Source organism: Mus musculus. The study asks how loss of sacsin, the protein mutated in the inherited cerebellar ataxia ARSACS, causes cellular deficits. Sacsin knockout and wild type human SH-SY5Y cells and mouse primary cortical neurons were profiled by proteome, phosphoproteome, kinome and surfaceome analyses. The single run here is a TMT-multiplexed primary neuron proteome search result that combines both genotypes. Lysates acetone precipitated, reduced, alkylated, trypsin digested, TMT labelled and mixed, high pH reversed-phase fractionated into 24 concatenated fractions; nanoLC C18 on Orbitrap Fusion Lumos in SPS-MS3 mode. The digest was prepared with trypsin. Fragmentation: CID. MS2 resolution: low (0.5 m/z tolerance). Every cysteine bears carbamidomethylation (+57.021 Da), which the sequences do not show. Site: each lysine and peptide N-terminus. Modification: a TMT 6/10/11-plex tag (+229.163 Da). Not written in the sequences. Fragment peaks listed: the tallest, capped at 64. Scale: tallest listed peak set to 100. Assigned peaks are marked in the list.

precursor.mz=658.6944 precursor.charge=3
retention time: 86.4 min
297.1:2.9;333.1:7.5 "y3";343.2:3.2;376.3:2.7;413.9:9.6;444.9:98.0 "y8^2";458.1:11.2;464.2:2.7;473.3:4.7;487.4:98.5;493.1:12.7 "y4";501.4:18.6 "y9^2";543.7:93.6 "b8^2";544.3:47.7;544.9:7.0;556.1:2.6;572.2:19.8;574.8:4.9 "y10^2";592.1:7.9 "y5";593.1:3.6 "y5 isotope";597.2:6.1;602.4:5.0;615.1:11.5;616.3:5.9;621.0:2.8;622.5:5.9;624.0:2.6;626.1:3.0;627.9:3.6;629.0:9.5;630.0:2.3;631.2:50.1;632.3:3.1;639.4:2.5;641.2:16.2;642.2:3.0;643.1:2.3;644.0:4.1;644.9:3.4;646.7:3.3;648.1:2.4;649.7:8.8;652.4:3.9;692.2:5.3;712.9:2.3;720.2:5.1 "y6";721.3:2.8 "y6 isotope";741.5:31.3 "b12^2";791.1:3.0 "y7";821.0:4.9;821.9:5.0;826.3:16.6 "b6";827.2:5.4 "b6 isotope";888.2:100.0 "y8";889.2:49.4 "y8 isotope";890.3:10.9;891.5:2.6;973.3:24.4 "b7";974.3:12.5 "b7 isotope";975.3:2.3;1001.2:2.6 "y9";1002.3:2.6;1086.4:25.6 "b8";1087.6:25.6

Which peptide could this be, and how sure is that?
VTLPDAFLPAQVCSAR (confident)